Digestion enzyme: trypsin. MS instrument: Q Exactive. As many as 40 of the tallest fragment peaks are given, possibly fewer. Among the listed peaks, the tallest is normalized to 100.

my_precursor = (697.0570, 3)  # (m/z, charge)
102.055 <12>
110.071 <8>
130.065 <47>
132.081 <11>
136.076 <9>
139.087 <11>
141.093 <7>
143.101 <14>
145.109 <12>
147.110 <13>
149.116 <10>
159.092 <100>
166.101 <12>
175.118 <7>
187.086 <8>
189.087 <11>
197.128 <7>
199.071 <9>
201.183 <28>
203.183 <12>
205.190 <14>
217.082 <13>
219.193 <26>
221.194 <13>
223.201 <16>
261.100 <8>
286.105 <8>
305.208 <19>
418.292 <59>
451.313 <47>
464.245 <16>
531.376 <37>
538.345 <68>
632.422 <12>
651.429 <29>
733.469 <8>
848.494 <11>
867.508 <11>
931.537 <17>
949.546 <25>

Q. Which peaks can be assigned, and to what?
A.
* 451.313 = y1
* 538.345 = y2
* 651.429 = y3
* 867.508 = y5
* 418.292 = b1
* 531.376 = b2
* 632.422 = b3
* 733.469 = b4
* 848.494 = b5
* 949.546 = b6
* 931.537 = b6-H2O
* 189.087 = TN[+0.9840]-CO internal
* 199.071 = TN[+0.9840]-H2O internal
* 217.082 = TN[+0.9840] internal
* 102.055 = imm. E
* 159.092 = imm. W
* 305.208 = whole tag

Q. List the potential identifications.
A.
1. [+304.2054]-ILTTN[+0.9840]TWSSELSK[+304.2054]: 99%

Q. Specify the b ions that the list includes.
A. b1, b2, b3, b4, b5 and b6.

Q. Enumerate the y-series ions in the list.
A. y1, y2, y3 and y5.

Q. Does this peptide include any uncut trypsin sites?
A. No, none.

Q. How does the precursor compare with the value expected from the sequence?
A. Calculated m/z: 697.0594; error: -3.5 ppm.